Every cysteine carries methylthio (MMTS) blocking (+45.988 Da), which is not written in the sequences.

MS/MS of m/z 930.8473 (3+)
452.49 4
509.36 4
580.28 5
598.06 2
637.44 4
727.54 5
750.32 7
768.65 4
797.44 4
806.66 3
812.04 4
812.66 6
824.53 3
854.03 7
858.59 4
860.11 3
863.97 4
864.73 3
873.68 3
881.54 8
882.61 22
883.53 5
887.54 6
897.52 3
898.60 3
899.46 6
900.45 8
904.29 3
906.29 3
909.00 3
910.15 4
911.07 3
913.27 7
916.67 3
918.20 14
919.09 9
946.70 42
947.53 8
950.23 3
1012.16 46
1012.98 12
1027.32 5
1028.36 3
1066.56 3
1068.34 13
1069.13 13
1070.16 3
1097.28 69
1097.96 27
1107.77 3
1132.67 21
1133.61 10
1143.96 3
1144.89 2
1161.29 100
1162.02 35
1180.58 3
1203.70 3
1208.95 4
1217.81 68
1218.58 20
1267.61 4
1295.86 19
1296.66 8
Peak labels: b6-18 at 509.36, b8-18 at 637.44, y7 at 824.53, b10-18 at 881.54, y16^2 at 882.61, b10 at 899.46, y17^2 at 918.20, y18^2 at 946.70, y19^2 at 1012.16, b13-18 at 1066.56, y20^2 at 1068.34, y21^2 at 1097.28, y22^2 at 1132.67, y23^2 at 1161.29, y10 at 1180.58, y24^2 at 1217.81, y11 at 1267.61, y26^2 at 1295.86
Sequences that fit:
  TVGVLGAGLMGAGIVQVSIDKGYNVIMK	confident, 99%
Modified residues: none
Precursor mass error: +0.6 ppm
Explained intensity: 61%
Protein: Trifunctional enzyme subunit alpha, mitochondrial (BEMITA_LOCUS118, A0AAI8Y632)
Location: 374-401

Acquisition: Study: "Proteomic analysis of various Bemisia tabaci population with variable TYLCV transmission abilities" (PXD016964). Origin (species): Bemisia tabaci. Proteins were cut into peptides with trypsin. Recorded on LTQ Orbitrap Velos. Fragment tolerance: 0.5 m/z.